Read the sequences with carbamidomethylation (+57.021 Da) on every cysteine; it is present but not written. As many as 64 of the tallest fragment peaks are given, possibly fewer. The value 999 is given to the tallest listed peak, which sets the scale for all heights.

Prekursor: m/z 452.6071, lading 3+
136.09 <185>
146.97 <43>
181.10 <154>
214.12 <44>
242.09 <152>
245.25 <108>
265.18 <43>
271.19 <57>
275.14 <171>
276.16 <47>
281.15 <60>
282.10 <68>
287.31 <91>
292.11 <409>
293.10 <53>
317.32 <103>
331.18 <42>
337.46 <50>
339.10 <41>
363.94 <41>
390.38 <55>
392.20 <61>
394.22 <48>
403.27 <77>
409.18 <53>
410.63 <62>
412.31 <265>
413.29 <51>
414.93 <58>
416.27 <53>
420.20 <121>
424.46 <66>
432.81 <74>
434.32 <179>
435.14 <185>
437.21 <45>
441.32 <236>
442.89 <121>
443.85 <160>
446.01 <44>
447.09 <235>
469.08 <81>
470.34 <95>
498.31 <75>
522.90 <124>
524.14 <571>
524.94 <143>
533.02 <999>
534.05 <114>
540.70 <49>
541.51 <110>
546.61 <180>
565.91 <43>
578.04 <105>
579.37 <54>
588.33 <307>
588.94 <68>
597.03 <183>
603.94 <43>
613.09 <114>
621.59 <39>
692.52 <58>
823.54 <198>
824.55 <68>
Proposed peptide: YQQLPGKAPKLL (99%)
Mods: none | Formula: C64H106N16O16 | Calculated mass: 1354.7973 Da | Precursor error: +1.6 ppm | Intensity explained: 43% | Bond coverage: 9 of 11 | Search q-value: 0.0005 | Order not fixed by the main ion series: G6-K7, P9-K10
Matched peaks:
Imm-Y 136.09
y2 245.25
y5++ 271.19
b2-NH3 or y8+++ 275.14
b2 292.11
y7++ 363.94
a3 392.20
y8++ 412.31
b3 420.20
b8++ 443.85
y9++ 469.08
y4 470.34
y10++ 533.02
y5 541.51
y11++ 597.03
b11++ 613.09
y8 823.54
y8 iso1 824.55

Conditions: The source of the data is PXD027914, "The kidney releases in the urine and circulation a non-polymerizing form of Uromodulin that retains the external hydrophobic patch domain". The biological material was derived from Homo sapiens. The sample: method: Orbitrap Fusion Lumos, chymotrypsin digest, CID. Protease: chymotrypsin. Spectra were acquired by CID fragmentation. Fragment m/z values are accurate only to about 0.5.